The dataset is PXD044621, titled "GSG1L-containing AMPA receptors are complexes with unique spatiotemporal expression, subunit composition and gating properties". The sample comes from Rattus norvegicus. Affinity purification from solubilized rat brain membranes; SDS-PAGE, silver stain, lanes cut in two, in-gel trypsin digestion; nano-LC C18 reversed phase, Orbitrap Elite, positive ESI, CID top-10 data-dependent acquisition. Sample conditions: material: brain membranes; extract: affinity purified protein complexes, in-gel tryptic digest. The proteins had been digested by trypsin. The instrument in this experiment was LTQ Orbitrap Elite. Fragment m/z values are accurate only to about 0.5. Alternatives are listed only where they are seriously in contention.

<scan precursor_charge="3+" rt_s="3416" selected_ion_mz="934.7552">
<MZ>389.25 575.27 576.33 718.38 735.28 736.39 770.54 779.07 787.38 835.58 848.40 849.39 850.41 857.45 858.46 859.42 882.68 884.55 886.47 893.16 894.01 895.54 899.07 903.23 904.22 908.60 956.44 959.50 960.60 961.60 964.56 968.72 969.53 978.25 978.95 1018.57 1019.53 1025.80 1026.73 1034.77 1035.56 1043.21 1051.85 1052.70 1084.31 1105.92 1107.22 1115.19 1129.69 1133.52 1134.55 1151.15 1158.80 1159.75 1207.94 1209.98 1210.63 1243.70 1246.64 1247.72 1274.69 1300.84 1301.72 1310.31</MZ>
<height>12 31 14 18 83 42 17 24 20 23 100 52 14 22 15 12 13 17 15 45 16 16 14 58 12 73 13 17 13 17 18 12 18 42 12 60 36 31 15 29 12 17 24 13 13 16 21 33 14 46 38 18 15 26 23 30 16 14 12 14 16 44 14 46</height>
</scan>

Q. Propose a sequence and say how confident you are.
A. LAAETSQGQHMGTDELDGLLC[Carbamidomethyl]GEANGK - 90%

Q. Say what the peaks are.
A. 389.25 (y4+) | 575.27 (y6+) | 576.33 (y6+ 13C) | 735.28 (y7+) | 736.39 (y7+ 13C) | 779.07 (b15++) | 835.58 (b16++) | 848.40 (y8+) | 849.39 (y8+ 13C) | 886.47 (b9+) | 893.16 (b17++) | 961.60 (y9+) | 978.25 (b19++) | 1018.57 (y10+) | 1019.53 (y10+ 13C) | 1034.77 (b20++) | 1133.52 (y11+) | 1134.55 (y11+ 13C) | 1246.64 (y12+)

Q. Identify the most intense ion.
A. The peak at m/z 848.40 is assigned to y8+, which represents the last 8 residues (LCGEANGK), charge 1+.

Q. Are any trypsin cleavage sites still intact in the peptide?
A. None present.